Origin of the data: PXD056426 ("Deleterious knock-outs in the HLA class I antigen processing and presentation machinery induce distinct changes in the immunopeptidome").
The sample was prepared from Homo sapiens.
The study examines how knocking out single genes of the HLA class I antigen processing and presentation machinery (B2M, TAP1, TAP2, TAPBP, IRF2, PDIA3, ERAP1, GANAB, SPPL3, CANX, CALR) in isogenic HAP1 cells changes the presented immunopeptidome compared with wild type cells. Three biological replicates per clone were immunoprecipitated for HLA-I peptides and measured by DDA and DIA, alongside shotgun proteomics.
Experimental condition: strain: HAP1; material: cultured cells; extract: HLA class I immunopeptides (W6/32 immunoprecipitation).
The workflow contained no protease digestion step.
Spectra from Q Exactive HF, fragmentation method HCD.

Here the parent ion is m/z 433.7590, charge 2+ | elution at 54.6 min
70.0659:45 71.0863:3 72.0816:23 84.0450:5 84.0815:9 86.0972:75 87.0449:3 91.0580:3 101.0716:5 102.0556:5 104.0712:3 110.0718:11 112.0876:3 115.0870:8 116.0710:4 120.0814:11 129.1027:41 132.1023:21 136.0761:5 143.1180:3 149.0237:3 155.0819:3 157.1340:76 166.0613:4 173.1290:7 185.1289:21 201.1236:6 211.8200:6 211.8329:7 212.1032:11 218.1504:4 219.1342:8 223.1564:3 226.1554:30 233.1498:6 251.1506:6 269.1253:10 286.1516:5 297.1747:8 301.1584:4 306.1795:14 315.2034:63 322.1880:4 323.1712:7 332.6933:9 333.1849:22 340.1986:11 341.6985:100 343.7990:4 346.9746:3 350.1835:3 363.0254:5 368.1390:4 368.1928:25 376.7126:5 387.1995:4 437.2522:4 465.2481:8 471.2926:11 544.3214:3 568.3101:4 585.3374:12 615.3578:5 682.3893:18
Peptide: ALPNGVPKA
Est. probability: 0.99
Modifications: none
Theoretical neutral mass: 865.5022 Da
Mass error: +1.5 ppm
Bond coverage: 5 of 8
From protein: (E3-independent) E2 ubiquitin-conjugating enzyme (UBE2O, Q9C0C9)
Residues: 1157-1165
Precursor neutral mass: 865.503 Da
Order not fixed by the main ion series: A1-L2, G5-V6, K8-A9
Peak assignments: {"y2+": 218.1504, "y3+": 315.2034, "y5+": 471.2926, "y6+": 585.3374, "y7+": 682.3893, "y7++": 341.6985, "b2+": 185.1289, "y2-NH3+": 201.1236, "y6-NH3+": 568.3101, "y7-NH3++": 333.1849, "a2+": 157.1340, "internal PN": 212.1032, "internal PK": 226.1554, "internal PNG": 269.1253, "internal PNGV": 368.1928, "internal PNGVP": 465.2481, "imm P": 70.0659, "imm V": 72.0816, "imm K-NH3": 84.0815, "imm L/I": 86.0972}